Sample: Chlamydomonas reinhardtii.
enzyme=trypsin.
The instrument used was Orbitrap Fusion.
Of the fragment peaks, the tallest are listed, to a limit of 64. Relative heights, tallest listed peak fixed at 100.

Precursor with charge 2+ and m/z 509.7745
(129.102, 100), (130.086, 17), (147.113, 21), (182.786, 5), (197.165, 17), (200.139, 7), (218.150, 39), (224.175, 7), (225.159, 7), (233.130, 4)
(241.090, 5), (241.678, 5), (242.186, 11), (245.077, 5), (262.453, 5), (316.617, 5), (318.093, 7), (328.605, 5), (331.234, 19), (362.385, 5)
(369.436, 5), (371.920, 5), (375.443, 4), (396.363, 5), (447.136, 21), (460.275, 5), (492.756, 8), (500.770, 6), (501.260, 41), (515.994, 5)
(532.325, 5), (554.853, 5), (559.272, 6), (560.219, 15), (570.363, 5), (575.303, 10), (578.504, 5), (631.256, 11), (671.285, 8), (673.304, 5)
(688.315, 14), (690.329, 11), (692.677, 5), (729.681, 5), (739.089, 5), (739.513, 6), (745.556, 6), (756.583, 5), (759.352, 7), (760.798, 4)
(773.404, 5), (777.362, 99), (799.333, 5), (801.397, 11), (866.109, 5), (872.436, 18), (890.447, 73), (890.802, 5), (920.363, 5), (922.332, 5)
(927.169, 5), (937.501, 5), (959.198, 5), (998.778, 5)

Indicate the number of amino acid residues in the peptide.
9 residues long.

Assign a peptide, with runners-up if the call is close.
{"KLSDDEIAK": "99%"}

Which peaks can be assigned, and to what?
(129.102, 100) y(1)-H2O, (130.086, 17) y(1)-NH3, (147.113, 21) y(1), (182.786, 5) ?, (197.165, 17) ?, (200.139, 7) y(2)-H2O, (218.150, 39) y(2), (224.175, 7) b(2)-H2O, (225.159, 7) b(2)-NH3, (233.130, 4) ?
(241.090, 5) ?, (241.678, 5) ?, (242.186, 11) b(2), (245.077, 5) int(DE), (262.453, 5) ?, (316.617, 5) ?, (318.093, 7) int(SDD), (328.605, 5) ?, (331.234, 19) y(3), (362.385, 5) ?
(369.436, 5) ?, (371.920, 5) ?, (375.443, 4) ?, (396.363, 5) ?, (447.136, 21) int(SDDE), (460.275, 5) y(4), (492.756, 8) ?, (500.770, 6) precursor-H2O(2+), (501.260, 41) precursor-NH3(2+), (515.994, 5) ?
(532.325, 5) ?, (554.853, 5) ?, (559.272, 6) b(5), (560.219, 15) ?, (570.363, 5) ?, (575.303, 10) y(5), (578.504, 5) ?, (631.256, 11) ?, (671.285, 8) b(6)-NH3, (673.304, 5) y(6)-NH3
(688.315, 14) b(6), (690.329, 11) y(6), (692.677, 5) ?, (729.681, 5) ?, (739.089, 5) ?, (739.513, 6) ?, (745.556, 6) ?, (756.583, 5) ?, (759.352, 7) y(7)-H2O, (760.798, 4) ?
(773.404, 5) a(7), (777.362, 99) y(7), (799.333, 5) ?, (801.397, 11) b(7), (866.109, 5) ?, (872.436, 18) b(8), (890.447, 73) y(8), (890.802, 5) ?, (920.363, 5) ?, (922.332, 5) ?
(927.169, 5) ?, (937.501, 5) ?, (959.198, 5) ?, (998.778, 5) ?

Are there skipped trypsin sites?
Missed after K1; count 1.

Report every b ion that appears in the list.
b2, b5, b6, b7 and b8.

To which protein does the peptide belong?
isocitrate lyase (CHLRE_06g282800v5, A8J244), residues 310 to 318.